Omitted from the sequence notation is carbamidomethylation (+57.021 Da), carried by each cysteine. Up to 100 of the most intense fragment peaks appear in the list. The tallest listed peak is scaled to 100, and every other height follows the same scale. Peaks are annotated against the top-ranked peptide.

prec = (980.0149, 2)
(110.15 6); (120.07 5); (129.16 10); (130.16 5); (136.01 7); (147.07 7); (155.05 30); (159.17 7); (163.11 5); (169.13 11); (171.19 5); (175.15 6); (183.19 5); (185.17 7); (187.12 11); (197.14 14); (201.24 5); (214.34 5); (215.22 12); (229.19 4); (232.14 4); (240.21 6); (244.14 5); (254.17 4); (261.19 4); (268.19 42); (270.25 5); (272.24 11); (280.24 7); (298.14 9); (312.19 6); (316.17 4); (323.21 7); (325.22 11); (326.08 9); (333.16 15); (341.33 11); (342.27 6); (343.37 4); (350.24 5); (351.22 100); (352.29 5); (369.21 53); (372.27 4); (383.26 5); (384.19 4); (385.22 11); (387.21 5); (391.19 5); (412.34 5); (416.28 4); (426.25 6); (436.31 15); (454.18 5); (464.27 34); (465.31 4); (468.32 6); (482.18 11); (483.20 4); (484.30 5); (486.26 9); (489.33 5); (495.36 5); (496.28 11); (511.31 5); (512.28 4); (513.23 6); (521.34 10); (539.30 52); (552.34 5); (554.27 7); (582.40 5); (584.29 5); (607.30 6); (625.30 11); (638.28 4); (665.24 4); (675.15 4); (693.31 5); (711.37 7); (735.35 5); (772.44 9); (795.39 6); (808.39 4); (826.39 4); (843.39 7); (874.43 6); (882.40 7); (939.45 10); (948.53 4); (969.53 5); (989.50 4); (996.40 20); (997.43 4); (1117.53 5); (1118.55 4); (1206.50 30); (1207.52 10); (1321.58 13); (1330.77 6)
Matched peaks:
- y1, 147.07
- y2, 333.16
- y3, 496.28
- y4, 625.30
- y6, 795.39
- y7, 882.40
- y8, 939.45
- y9, 996.40
- y11, 1206.50
- y12, 1321.58
- b2, 155.05
- b3, 268.19
- b4, 369.21
- b5, 482.18
- b6, 539.30
- b7, 638.28
- y1-H2O, 129.16
- y2-NH3, 316.17
- y4-H2O, 607.30
- b4-H2O, 351.22
- b5-H2O, 464.27
- b6-H2O, 521.34
- b8-H2O, 735.35
- a3, 240.21
- a4, 341.33
- a6, 511.31
- immonium Y, 136.01
- immonium W, 159.17
- b4-H2O M+1, 352.29
- b5-H2O M+1, 465.31
- b5 M+1, 483.20
- y9 M+1, 997.43
- y11 M+1, 1207.52
Candidate: [+26.0157]-AGLTLGVDPLGGSGIEYWK
Estimated probability: 0.90
Modified residues: an acetaldehyde adduct on the N-terminus | Monoisotopic mass: 1958.0149 Da | Precursor mass error: +0.2 ppm | Bond coverage: 15 of 18 | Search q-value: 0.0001

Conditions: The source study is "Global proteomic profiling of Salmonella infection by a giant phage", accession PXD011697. Organism of origin: Salmonella phage SPN3US. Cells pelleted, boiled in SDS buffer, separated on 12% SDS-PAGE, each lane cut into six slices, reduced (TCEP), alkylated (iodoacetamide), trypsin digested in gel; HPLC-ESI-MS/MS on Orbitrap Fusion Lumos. Recorded for this sample: material: cells; medium: M9CA medium with glucose. Digestion was done with trypsin. Data acquired on Orbitrap Fusion Lumos. Fragment masses are of low resolution, good to about 0.5 m/z.